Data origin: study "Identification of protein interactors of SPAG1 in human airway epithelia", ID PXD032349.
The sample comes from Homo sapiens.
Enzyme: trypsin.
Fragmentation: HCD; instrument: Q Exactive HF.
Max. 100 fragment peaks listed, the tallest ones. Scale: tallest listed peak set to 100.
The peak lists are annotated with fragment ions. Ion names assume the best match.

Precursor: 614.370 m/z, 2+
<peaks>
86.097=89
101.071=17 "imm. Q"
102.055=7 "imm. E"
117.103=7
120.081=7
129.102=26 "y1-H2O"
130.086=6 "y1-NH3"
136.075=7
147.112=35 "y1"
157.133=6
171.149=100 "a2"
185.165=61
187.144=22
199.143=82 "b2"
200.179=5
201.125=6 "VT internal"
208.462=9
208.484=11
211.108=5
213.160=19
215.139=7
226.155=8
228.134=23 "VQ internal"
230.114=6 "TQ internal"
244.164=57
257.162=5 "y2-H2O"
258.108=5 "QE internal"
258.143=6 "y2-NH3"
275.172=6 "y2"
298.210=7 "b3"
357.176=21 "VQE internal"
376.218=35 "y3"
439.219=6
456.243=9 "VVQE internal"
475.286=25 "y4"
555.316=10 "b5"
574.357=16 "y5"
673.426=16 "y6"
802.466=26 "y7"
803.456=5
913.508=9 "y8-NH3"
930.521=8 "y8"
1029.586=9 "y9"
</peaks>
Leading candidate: VVVQEVVVTQK, probability 99%
PTMs: none | Backbone bonds with an ion: 9 of 10 | Organism: Homo sapiens | Neutral mass: 1226.725 Da